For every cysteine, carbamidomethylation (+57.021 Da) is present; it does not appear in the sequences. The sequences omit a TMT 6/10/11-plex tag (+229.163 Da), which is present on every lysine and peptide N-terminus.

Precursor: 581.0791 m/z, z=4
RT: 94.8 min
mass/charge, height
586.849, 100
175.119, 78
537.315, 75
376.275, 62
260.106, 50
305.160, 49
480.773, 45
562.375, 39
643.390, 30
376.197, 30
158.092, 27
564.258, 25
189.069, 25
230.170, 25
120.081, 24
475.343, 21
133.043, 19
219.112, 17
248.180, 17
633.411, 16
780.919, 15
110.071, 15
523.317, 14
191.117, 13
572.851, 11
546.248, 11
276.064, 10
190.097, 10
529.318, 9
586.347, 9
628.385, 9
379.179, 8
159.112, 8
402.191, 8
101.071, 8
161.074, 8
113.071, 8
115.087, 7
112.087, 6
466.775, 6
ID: DKEEIVICDQASVK (0.99)
PTMs: only the fixed ones
Molecular formula: C92[13C]12H176N21[15N]3O32S
Share of listed intensity explained: 48%
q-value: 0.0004
Observed mass: 2320.287 Da
Peak labels: [(586.85, "b6(2+)"), (537.32, "b5(2+)"), (376.28, "y1"), (480.77, "b4(2+)"), (562.38, "y3"), (643.39, "b7(2+)"), (230.17, "tag ion"), (475.34, "y2"), (133.04, "imm. C(cam)"), (633.41, "y4"), (780.92, "b9(2+)"), (276.06, "int. CD"), (101.07, "imm. Q")]

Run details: Organism(s): Mus musculus. Recorded for this sample: material: primary lung fibroblasts; tmt channels: control, hypoosmotic, hyperosmotic, low temperature, high temperature (duplicates) mixed in one run. The peptides result from digestion with trypsin. The instrument was Q Exactive, and the fragmentation method was HCD.